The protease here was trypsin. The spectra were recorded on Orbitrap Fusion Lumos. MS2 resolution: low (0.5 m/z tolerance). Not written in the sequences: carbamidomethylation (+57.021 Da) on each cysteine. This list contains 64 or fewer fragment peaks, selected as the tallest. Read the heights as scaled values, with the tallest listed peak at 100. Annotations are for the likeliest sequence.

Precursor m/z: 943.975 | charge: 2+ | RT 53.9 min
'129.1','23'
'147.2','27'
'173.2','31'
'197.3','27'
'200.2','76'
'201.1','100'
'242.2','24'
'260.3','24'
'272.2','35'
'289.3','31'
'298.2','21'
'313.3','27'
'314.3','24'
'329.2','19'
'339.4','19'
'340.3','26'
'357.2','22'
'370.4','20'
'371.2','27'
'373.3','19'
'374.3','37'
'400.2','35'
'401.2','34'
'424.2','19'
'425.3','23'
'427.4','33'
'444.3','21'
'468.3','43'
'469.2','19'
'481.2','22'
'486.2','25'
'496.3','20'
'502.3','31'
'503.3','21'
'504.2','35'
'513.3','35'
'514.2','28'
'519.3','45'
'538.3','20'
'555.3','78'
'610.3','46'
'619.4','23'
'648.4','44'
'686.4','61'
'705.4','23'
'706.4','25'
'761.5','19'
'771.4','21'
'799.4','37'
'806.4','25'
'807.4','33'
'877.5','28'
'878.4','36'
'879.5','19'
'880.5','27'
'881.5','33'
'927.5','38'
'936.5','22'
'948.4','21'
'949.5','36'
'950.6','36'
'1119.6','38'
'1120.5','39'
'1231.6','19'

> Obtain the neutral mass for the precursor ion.
The value is 1885.935 Da, the product of (m/z − 1.00728) and 2.

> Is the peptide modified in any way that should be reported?
No modification to report.

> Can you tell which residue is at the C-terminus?
Lysine, i.e. K.

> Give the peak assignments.
147.2 = y1, 260.3 = y2, 374.3 = y3, 503.3 = y4, 705.4 = y6, 806.4 = y7, 877.5 = y8, 948.4 = y9, 201.1 = b2, 272.2 = b3, 400.2 = b4, 513.3 = b5, 129.1 = y1-18, 242.2 = y2-18, 357.2 = y3-17, 486.2 = y4-17, 496.3 = b5-17, 173.2 = a2

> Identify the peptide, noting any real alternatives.
AEAQLQQGLAATSDENLK (high)

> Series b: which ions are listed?
b2, b3, b4 and b5.